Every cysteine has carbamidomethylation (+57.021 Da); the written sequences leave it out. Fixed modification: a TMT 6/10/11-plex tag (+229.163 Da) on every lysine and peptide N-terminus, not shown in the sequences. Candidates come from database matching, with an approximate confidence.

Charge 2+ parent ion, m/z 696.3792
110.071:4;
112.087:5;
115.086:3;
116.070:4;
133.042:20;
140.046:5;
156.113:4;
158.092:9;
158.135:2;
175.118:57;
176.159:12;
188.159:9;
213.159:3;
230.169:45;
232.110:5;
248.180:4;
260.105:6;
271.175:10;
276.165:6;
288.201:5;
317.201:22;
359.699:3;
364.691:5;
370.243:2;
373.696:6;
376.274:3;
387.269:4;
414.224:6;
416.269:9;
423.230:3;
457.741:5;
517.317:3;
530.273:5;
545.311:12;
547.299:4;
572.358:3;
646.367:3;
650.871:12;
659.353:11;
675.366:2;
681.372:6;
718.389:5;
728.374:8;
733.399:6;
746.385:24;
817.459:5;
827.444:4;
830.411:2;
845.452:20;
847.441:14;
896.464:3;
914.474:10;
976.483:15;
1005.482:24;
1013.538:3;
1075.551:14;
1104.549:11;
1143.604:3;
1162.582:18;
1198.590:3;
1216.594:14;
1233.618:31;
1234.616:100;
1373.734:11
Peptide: SVENSVCVLR
Chance of being right: 99%
Runners-up: none close
Mods: only the fixed ones | Formula: C55[13C]4H103N16[15N]O19S | Explained intensity: 57% | Backbone bonds with an ion: 9 of 9 | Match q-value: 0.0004 | Protein match: Uncharacterized protein (NEMVEDRAFT_v1g50978, A7S9K2) | Position in protein: 213-222 | Protein's organism: Nematostella vectensis | Order not fixed by the main ion series: none
Annotation: imm(R-NH3) (112.087) | imm(C(cam)) (133.042) | y1-NH3 (158.092) | y1 (175.118) | VL internal (213.159) | tag ion (230.169) | VC-CO internal (232.110) | VC internal (260.105) | y2-NH3 (271.175) | y2 (288.201) | b1 (317.201) | y3-NH3 (370.243) | y3 (387.269) | b2 (416.269) | a3 (517.317) | y4-NH3 (530.273) | b3 (545.311) | y4 (547.299) | y5 (646.367) | b4 (659.353) | a5 (718.389) | b5-H2O (728.374) | y6 (733.399) | b5 (746.385) | a6 (817.459) | b6-H2O (827.444) | y7-NH3 (830.411) | b6 (845.452) | y7 (847.441) | y8 (976.483) | b7 (1005.482) | y9 (1075.551) | b8 (1104.549)

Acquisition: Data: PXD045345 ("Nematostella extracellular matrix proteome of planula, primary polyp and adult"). The sample comes from Nematostella vectensis. Peptides were generated by digestion with trypsin. The mass spectrometer was Q Exactive.